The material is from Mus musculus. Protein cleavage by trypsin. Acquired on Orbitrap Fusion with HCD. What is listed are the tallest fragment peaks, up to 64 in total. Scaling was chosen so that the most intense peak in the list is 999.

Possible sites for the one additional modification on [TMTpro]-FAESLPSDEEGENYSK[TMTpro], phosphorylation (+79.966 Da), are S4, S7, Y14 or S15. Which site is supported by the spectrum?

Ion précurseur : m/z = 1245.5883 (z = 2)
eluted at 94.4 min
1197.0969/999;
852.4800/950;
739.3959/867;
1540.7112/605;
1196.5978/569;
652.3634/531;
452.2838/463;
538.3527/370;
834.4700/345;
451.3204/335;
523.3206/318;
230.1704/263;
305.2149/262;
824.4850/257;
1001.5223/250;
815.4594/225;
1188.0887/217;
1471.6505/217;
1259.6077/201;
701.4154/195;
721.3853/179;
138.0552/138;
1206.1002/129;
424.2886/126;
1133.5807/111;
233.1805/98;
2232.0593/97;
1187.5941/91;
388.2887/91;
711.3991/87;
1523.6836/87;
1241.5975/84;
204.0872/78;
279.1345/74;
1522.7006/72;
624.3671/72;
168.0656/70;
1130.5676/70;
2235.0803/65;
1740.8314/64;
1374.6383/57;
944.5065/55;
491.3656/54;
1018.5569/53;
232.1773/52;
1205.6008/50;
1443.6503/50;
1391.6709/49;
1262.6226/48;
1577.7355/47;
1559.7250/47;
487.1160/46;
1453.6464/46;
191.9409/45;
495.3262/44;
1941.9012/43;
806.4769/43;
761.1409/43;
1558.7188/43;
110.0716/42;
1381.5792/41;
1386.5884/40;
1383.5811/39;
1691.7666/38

The site is S7: [TMTpro]-FAESLPS[Phospho]DEEGENYSK[TMTpro]. Judged by b4+ at 739.3959 and b5+ at 852.4800, the fit is to S7 and not to S4. y4+ at 815.4594, y6+ at 1001.5223 and y8+ at 1259.6077: consistent with S7, not with Y14. Modification at S7 explains y2+ at 538.3527, y4+ at 815.4594 and y6+ at 1001.5223; modification at S15 does not.

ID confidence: 99%
Marked peaks:
305.21 cleaved tag
424.29 a1+
451.32 y1+
452.28 b1+
495.33 a2+
523.32 b2+
538.35 y2+
624.37 a3+
652.36 b3+
701.42 y3+
711.40 a4+
721.39 b4-H2O+
739.40 b4+
815.46 y4+
824.49 a5+
834.47 b5-H2O+
852.48 b5+
944.51 y5+
1001.52 y6+
1018.56 b7-H3PO4+
1130.57 y7+
1133.58 b8-H3PO4+
1196.60 p-H3PO4++
1197.10 p-H3PO4++ iso1
1241.60 y8-H2O+
1259.61 y8+
1262.62 b9-H3PO4+
1374.64 y9+
1391.67 b10-H3PO4+
1443.65 y10-H3PO4+
1540.71 y11-H3PO4+
1577.74 b12-H3PO4+
1691.77 b13-H3PO4+
1740.83 y13-H3PO4+